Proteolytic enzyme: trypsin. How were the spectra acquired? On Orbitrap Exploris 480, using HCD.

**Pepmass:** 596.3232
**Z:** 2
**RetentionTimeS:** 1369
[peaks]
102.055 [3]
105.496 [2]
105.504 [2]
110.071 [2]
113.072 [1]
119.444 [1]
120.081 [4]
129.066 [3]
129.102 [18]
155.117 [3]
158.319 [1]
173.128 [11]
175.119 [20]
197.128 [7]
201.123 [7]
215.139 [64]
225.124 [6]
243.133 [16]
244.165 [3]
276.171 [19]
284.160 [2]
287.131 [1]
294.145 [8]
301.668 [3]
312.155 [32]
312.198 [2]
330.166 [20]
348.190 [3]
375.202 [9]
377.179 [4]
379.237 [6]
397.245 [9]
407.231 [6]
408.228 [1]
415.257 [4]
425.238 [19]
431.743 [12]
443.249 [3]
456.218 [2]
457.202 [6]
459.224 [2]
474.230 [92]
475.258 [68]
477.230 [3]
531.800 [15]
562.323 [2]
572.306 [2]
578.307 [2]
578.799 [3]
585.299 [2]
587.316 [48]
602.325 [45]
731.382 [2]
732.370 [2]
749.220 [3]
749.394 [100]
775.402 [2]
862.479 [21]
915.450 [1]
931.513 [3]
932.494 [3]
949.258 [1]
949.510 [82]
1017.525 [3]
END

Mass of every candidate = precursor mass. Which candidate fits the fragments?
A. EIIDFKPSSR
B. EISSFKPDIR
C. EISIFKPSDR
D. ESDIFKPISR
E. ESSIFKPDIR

Select C (EISIFKPSDR). A count of matched b and y ions gives 6 for A, 9 for B, 16 for C, 3 for D and 3 for E.

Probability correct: 99%
Peaks accounted for:
- a1, 102.055
- imm(F), 120.081
- IS-CO internal, 173.128
- y1, 175.119
- IS internal, 201.123
- a2, 215.139
- b2-H2O, 225.124
- b2, 243.133
- FK internal, 276.171
- y5++, 301.668
- b3-H2O, 312.155
- b3, 330.166
- SIF internal, 348.190
- y6++, 375.202
- y3, 377.179
- a4, 415.257
- b4-H2O, 425.238
- y7++, 431.743
- b4, 443.249
- y4-H2O, 456.218
- y4-NH3, 457.202
- y4, 474.230
- y8++, 475.258
- y9++, 531.800
- b5-H2O, 572.306
- y5-NH3, 585.299
- precursor-H2O++, 587.316
- y5, 602.325
- y6-H2O, 731.382
- y6-NH3, 732.370
- y6, 749.394
- y7, 862.479
- y8, 949.510
- b9, 1017.525